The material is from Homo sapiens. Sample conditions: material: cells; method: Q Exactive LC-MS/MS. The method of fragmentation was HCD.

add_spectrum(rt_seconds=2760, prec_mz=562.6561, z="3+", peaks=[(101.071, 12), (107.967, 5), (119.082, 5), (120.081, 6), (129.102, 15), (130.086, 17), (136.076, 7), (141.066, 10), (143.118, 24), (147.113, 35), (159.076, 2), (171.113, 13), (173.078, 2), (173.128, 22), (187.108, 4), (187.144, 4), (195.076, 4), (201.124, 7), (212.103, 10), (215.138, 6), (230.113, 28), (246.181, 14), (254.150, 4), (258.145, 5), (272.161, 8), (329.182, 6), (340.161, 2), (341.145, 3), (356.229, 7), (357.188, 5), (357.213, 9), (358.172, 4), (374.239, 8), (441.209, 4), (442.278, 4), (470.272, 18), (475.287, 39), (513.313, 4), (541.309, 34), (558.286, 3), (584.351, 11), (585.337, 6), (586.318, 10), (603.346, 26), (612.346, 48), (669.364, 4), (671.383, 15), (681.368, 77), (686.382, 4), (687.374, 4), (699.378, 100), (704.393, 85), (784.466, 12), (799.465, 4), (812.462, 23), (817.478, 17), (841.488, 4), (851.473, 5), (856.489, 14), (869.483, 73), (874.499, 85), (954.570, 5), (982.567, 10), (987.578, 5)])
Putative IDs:
  RAELAASLGLTQTQVK (99%)
PTMs: none
Elemental formula: C72H128N22O24
Error: -0.4 ppm
Intensity explained: 95%
Bond coverage: 13 of 15
Observed mass: 1684.946 Da
Peak labels: 147.113 = y1, 246.181 = y2, 374.239 = y3, 475.287 = y4, 603.346 = y5, 704.393 = y6, 817.478 = y7, 874.499 = y8, 987.578 = y9, 357.188 = b3, 470.272 = b4, 541.309 = b5, 612.346 = b6, 699.378 = b7, 812.462 = b8, 869.483 = b9, 982.567 = b10, 129.102 = y1-H2O, 130.086 = y1-NH3, 356.229 = y3-H2O, 357.213 = y3-NH3, 585.337 = y5-H2O, 586.318 = y5-NH3, 686.382 = y6-H2O, 799.465 = y7-H2O, 856.489 = y8-H2O, 340.161 = b3-NH3, 681.368 = b7-H2O, 851.473 = b9-H2O, 442.278 = a4, 513.313 = a5, 584.351 = a6, 671.383 = a7, 784.466 = a8, 841.488 = a9, 954.570 = a10, 141.066 = int. AS-H2O, 143.118 = int. LG-CO, 159.076 = int. AS, 171.113 = int. LG, 173.128 = int. SL-CO, 187.144 = int. LT-CO, 201.124 = int. SL, 212.103 = int. TQ-H2O, 215.138 = int. LT, 230.113 = int. TQ, 254.150 = int. ASL-H2O, 258.145 = int. SLG, 272.161 = int. ASL, 329.182 = int. TQV, 358.172 = int. QTQ, 101.071 = immonium Q